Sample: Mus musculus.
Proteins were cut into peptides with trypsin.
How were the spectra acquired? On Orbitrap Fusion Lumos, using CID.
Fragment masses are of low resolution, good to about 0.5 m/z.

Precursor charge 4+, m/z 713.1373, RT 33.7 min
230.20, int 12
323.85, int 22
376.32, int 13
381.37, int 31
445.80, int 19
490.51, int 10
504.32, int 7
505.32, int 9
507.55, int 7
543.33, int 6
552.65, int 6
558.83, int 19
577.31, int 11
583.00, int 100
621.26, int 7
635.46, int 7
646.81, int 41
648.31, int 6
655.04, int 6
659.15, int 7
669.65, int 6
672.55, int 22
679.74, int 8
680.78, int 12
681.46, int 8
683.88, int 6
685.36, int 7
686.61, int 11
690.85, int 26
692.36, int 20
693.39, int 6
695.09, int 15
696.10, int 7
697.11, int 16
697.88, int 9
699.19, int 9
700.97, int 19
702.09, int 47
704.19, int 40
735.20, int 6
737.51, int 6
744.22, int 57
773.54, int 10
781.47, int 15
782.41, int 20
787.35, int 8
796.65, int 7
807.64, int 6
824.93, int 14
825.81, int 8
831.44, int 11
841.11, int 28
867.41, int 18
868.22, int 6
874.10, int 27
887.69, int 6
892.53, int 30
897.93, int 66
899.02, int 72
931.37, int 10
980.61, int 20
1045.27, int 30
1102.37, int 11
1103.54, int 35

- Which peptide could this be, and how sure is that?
  [+229.1629]-VTLETNTDC[+57.0215]LK[+229.1629]PEEDRNK[+229.1629]
Estimated confidence: confident, 99%
Not ruled out: none

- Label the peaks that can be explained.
  376.32: y1, 490.51: y2, 646.81: y3, 323.85: y3 2+, 381.37: y4 2+, 737.51: y8 2+, 874.10: y10 2+, 583.00: y10 3+, 807.64: y16 3+, 543.33: b3, 672.55: b4, 773.54: b5, 887.69: b6, 1103.54: b8, 867.41: b11 2+, 980.61: b13 2+, 1045.27: b14 2+

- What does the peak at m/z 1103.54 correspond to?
  At m/z 1103.54 the ion is b8, which denotes the first 8 residues (VTLETNTD), charge 1+.

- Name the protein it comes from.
  STE20-like serine/threonine-protein kinase (Slk, O54988), residues 454 to 471.